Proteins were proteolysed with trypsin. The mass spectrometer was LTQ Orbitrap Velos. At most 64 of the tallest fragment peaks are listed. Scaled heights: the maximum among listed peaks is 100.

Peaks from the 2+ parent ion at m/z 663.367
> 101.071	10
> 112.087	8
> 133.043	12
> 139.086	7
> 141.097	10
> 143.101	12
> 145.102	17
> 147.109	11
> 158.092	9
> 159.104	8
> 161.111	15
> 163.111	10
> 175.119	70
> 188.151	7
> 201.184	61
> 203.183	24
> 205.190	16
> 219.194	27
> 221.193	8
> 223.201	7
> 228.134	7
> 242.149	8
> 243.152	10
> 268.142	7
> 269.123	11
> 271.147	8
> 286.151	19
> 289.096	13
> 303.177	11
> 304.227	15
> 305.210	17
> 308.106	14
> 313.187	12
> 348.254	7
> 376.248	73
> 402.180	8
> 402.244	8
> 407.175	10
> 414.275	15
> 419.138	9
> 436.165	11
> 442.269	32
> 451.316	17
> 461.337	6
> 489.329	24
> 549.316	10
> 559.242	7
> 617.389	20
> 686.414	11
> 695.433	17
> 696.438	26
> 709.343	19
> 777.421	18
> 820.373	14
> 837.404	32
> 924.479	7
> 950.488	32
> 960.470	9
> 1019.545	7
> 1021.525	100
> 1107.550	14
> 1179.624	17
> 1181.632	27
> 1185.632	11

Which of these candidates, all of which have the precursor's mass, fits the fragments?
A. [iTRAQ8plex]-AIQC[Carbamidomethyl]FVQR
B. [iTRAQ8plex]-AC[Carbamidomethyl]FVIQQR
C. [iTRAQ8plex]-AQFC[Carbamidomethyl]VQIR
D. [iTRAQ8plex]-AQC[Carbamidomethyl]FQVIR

[iTRAQ8plex]-AIQC[Carbamidomethyl]FVQR, choice A.

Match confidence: 95%
Labelled peaks: 101.071 = imm. Q; 112.087 = imm. R-NH3; 133.043 = imm. C(cam); 158.092 = y1-NH3; 175.119 = y1; 286.151 = y2-NH3; 303.177 = y2; 305.210 = tag ion; 348.254 = a1; 376.248 = b1; 402.180 = int IQC[Carbamidomethyl]; 402.244 = y3; 407.175 = int C[Carbamidomethyl]FV; 436.165 = int QC[Carbamidomethyl]F; 461.337 = a2; 489.329 = b2; 549.316 = y4; 617.389 = b3; 709.343 = y5; 777.421 = b4; 820.373 = y6-NH3; 837.404 = y6; 924.479 = b5; 950.488 = y7